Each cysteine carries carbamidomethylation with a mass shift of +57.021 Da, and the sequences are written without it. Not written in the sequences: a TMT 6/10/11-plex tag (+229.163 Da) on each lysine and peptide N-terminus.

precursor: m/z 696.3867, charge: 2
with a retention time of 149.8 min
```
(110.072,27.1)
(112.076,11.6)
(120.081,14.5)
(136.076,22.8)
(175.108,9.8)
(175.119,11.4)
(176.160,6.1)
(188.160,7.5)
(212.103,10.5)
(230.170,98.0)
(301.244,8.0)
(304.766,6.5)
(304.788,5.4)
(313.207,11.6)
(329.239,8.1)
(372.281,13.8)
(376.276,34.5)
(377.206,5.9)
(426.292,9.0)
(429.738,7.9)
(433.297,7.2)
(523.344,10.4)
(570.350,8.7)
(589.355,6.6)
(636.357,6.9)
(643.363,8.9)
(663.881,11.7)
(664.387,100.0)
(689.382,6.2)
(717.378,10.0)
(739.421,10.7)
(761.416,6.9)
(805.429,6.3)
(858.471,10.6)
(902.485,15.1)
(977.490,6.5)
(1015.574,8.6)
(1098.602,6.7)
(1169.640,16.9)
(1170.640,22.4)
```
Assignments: 376.276: y(1) +K, 523.344: y(2) +F, 739.421: y(4) +SE, 902.485: y(5) +Y, 1015.574: y(6) +I, 377.206: b(1) +M(+15.99), 426.292: b(2)-CH4SO, 589.355: b(3)-CH4SO, 805.429: b(5)-CH4SO, 664.387: p-CH4SO++, 120.081: imm F, 136.076: imm Y, 230.170: cleaved tag
Best match: M(+15.99)IYSEFK (0.98)
Monoisotopic mass: 1390.7572 Da
Error: +1.2 ppm
Matched intensity: 55%
Bonds covered: 5 of 6
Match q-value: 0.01
From protein: Myosin (A0A023PPQ5)
Residues: 713-719
Precursor neutral mass: 1390.759 Da
Order not shown by the fragments: S4-E5

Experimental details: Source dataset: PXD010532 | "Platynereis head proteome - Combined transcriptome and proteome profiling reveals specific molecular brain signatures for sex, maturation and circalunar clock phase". Organism of origin: Platynereis dumerilii. The study profiles head proteomes of the marine annelid Platynereis dumerilii across sex, sexual maturation stage (immature, premature, mature) and circalunar phase (new moon versus free-running full moon), alongside transcriptomes from the same samples. A second TMT set compared immature animals at new moon and free-running full moon to confirm the strong lunar regulation of proteins. The sample: material: head; time: immature; mixed in run: new moon and free-running full moon, immature heads. The digesting enzyme was trypsin. Mass spectrometer: Q Exactive. Fragmentation method: HCD.